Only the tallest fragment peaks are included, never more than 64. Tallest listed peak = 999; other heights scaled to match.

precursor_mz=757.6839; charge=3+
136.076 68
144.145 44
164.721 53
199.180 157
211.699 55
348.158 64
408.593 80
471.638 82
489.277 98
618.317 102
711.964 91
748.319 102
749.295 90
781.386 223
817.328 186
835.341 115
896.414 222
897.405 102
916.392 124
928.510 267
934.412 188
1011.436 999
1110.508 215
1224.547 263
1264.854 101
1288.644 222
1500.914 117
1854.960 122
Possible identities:
- YM[Oxidation]HSNVSVLNVDDYENSIR, near certain, 99%
Chemical formula: C96H147N27O35S
Theoretical neutral mass: 2270.0274 Da
Precursor error: +1.1 ppm
Backbone bonds with an ion: 10 of 18
Order taken from the database: Y1-V6, N16-R19
Assigned peaks: 489.277 y4, 618.317 y5, 781.386 y6, 896.414 y7, 1011.436 y8, 1110.508 y9, 1224.547 y10, 748.319 b6, 835.341 b7, 934.412 b8, 817.328 b7-H2O, 916.392 b8-H2O, 136.076 imm(Y)

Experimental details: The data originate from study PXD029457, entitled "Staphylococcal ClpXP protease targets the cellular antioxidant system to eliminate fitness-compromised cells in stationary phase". The origin of the sample is Staphylococcus aureus. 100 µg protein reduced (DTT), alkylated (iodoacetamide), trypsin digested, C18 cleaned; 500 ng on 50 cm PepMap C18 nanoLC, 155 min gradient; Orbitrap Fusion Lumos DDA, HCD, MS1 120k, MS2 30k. The protease used was trypsin. Recorded on Orbitrap Fusion Lumos.